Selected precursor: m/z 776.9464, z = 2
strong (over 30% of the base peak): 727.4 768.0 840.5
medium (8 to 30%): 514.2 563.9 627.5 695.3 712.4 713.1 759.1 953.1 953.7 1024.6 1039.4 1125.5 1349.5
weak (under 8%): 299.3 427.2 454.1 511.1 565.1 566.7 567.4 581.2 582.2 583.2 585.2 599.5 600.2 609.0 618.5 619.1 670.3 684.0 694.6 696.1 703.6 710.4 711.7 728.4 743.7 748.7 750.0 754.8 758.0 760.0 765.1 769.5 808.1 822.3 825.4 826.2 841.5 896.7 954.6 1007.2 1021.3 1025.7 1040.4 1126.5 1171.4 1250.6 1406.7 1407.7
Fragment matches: 514.2 y5; 670.3 y6 +R; 727.4 y7 +G; 840.5 y8 +I; 953.7 y9 +I; 1024.6 y10 +A; 1125.5 y11 +T; 627.5 y12++ +Q; 712.4 y14++ +GL; 600.2 b6; 713.1 b7 +I; 826.2 b8 +I; 1039.4 b10 +GR; 1250.6 b12 +PN; 1349.5 b13 +V; 511.1 b5-H2O; 582.2 b6-H2O; 695.3 b7-H2O; 768.0 precursor-H2O++; 728.4 y7 M+1; 841.5 y8 M+1; 954.6 y9 M+1; 1025.7 y10 M+1; 1040.4 b10 M+1; 1126.5 y11 M+1
Likeliest peptide: EGLQTAIIGRPNVGK (99%)
Modified residues: none
Precursor mass error: +3.2 ppm
Explained intensity: 72%
Bonds covered: 11 of 14
Protein match: tRNA modification GTPase MnmE (mnmE, A0A2T5IIH8)
Residues: 224-238

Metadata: Sample species: Trichococcus patagoniensis. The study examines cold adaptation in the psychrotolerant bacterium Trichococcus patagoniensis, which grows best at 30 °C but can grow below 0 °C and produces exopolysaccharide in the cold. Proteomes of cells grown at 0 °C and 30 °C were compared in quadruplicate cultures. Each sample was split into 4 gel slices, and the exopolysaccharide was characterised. The sample: strain: DSM 18806T; material: cells; treatment: growth at 30 °C; extract: French press lysate, in-gel tryptic digest; fraction: gel slice b. Proteins were digested with trypsin. Fragmentation: CID; instrument: LTQ Orbitrap. Fragment tolerance: 0.5 m/z.